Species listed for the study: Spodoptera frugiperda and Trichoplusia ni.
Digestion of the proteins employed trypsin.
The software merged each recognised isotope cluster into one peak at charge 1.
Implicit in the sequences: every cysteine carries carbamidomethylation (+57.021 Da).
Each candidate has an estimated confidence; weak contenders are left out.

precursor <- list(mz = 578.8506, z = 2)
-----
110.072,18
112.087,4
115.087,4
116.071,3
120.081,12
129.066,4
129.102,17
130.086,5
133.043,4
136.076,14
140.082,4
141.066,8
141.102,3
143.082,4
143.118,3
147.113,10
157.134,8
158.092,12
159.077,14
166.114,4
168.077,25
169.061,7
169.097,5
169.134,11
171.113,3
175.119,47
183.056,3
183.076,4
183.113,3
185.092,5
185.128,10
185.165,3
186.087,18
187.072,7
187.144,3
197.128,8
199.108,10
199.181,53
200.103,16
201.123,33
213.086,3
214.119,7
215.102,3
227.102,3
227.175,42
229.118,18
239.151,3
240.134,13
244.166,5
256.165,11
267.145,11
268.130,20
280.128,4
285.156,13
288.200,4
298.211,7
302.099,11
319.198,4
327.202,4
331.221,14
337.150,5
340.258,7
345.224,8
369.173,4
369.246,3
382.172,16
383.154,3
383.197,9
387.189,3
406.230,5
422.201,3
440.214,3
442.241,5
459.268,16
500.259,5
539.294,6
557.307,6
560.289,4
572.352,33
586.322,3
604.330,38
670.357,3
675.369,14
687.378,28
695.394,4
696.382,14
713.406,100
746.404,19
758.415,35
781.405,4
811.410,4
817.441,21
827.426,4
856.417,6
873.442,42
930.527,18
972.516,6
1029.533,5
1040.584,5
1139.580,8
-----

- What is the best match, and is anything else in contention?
  ILLAAAPTSTAK
How sure: 0.99

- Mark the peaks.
  y1-H2O (129.102); y1-NH3 (130.086); y1 (147.113); a2 (199.181); y2-NH3 (201.123); int AAA (214.119); b2 (227.175); int AAP (240.134); int LAA (256.165); int LLA (298.211); y3 (319.198); int LAAA (327.202); b3 (340.258); int PTST (387.189); y4 (406.230); y6-H2O (586.322); y6 (604.330); y7 (675.369); y8 (746.404); y9 (817.441); y10 (930.527)

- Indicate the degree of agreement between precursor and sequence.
  The error is +0.3 ppm relative to the theoretical m/z of 578.8504.

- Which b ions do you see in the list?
  b2 and b3.

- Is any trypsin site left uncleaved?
  It has none.